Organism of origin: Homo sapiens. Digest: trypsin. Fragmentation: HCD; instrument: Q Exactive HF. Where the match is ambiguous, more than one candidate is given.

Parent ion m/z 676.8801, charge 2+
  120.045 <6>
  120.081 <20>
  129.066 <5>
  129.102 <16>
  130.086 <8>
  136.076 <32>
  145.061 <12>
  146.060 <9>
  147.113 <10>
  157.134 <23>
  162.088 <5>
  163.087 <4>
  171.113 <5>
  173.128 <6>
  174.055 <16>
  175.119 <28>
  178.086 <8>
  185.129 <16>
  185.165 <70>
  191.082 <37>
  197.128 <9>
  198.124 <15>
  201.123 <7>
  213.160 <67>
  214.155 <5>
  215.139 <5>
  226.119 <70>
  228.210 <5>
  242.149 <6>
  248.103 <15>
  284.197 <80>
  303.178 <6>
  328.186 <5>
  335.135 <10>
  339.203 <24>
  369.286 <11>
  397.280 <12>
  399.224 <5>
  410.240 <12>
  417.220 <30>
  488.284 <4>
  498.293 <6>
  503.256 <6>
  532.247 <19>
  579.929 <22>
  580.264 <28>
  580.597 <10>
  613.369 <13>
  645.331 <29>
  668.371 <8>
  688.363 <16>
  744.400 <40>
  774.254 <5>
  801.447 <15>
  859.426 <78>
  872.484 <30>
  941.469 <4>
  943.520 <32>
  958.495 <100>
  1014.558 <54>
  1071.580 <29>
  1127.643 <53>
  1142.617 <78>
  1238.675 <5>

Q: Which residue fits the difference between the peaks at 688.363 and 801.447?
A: The match is leucine or isoleucine (L/I): gap 113.084, residue mass 113.084.

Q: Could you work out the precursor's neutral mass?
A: The m/z less the proton mass (1.00728), all multiplied by 2, is 1351.746 Da.

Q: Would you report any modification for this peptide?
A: Negative.

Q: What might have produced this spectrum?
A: PQLAAALAEEALR
How sure: 99%

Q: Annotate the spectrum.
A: 175.119 [y1] | 198.124 [a2] | 226.119 [b2] | 339.203 [b3] | 410.240 [b4] | 488.284 [y4] | 668.371 [precursor-NH3++] | 688.363 [y6] | 801.447 [y7] | 872.484 [y8] | 943.520 [y9] | 1014.558 [y10] | 1127.643 [y11] | 1238.675 [y12-NH3]